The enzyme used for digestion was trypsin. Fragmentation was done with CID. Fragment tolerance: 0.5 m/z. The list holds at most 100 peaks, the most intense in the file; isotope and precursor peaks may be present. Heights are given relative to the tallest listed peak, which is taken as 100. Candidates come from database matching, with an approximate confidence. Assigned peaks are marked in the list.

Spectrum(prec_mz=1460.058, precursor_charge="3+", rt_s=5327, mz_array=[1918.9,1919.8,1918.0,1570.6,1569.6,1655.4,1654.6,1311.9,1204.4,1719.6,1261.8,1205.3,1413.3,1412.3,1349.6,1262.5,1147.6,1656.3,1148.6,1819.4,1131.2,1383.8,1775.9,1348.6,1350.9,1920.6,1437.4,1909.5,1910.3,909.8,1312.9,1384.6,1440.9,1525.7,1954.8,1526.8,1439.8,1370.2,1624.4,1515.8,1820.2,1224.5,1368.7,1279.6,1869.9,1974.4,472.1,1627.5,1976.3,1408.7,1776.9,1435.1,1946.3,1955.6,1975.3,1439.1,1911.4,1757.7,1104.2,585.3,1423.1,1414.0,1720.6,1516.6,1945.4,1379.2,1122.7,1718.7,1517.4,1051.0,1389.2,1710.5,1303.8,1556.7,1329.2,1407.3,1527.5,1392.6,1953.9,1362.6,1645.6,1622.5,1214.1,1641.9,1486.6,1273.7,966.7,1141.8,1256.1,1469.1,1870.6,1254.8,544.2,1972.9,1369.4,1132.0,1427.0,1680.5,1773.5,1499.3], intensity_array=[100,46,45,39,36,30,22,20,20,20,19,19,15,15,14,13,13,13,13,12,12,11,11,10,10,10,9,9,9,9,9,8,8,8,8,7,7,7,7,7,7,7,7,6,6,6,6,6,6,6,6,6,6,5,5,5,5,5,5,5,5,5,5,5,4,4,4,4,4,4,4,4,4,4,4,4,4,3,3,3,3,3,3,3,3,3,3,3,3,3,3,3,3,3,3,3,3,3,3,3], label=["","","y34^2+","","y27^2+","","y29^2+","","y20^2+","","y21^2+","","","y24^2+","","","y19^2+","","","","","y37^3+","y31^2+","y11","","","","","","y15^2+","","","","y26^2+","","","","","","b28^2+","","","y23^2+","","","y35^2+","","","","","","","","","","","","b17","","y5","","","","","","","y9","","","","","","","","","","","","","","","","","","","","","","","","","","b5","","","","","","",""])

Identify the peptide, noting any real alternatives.
TQSNLPTSLEGLSNLSDVDLSC[Carbamidomethyl]NDLTRVPEC[Carbamidomethyl]LYTLPSLR
Probability: 0.99
Not ruled out: none